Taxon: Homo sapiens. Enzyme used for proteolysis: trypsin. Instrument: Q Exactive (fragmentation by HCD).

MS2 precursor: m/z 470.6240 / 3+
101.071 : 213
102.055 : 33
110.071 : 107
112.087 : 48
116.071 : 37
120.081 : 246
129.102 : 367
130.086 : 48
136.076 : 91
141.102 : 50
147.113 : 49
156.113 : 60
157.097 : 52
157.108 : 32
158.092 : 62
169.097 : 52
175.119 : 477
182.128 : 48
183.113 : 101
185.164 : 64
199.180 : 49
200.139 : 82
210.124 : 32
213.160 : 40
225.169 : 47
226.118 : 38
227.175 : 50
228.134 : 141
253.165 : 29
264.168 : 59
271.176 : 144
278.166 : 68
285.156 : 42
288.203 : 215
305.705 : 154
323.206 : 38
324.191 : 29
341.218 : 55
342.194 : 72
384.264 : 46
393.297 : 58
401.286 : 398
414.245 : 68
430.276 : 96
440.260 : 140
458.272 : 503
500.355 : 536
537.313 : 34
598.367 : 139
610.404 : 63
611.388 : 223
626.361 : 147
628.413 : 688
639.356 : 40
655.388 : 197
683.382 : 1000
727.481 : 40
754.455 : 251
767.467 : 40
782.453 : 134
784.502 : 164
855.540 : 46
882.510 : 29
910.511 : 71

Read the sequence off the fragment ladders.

The precursor sits at m/z 470.6240 with charge 3+, so the neutral mass is 1408.850 Da.

For the y series, read from the C-terminus and start from water plus a proton (19.018):
y1 175.119: +156.101 = R
y2 288.203: +113.084 = L/I
y3 401.286: +113.083 = L/I
y4 500.355: +99.069 = V
y5 628.413: +128.058 = Q
y6 727.481: +99.068 = V
y7 784.502: +57.021 = G
y8 855.540: +71.038 = A
From the last y ion up to MH+: 554.32 = a gap of unknown composition

Start at 1.007 (a proton) and follow the b series from the N-terminus:
b? 458.272: +457.265 = a gap of unknown composition
b? 626.361: +168.089 = a gap (could be A + P, in either order)
b? 683.382: +57.021 = G
b? 782.453: +99.071 = V
b? 910.511: +128.058 = Q

From b 458.272, y 855.540 and the neutral mass: 97.05 = P

Partial sequence: [gap 457.265]PAGVQVLLR. Each L may be isoleucine.

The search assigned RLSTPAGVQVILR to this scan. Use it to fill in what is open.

457.265 Da is RLST, whose residues add up to 457.265.
Peptide mass: 1408.851 Da (calculated).

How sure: 0.99
Peak assignments: 101.071 = Q immonium | 112.087 = R-NH3 immonium | 129.102 = internal GV-CO | 141.102 = internal PA-CO | 157.097 = internal GV | 157.108 = y1-H2O+ | 158.092 = y1-NH3+ | 169.097 = internal PA | 175.119 = y1+ | 185.164 = internal VI-CO | 199.180 = internal IL-CO | 200.139 = internal VQ-CO | 213.160 = internal VI | 226.118 = internal PAG | 227.175 = internal IL | 228.134 = internal VQ | 253.165 = b2-NH3+ | 271.176 = y2-NH3+ | 278.166 = b5++ | 285.156 = internal GVQ | 288.203 = y2+ | 341.218 = internal QVI | 342.194 = b7++ | 384.264 = y3-NH3+ | 401.286 = y3+ | 430.276 = a4+ | 440.260 = b4-H2O+ | 458.272 = b4+ | 500.355 = y4+ | 537.313 = b5-H2O+ | 598.367 = a6+ | 611.388 = y5-NH3+ | 626.361 = b6+ | 628.413 = y5+ | 655.388 = a7+ | 683.382 = b7+ | 727.481 = y6+ | 754.455 = a8+ | 782.453 = b8+ | 784.502 = y7+ | 855.540 = y8+ | 882.510 = a9+ | 910.511 = b9+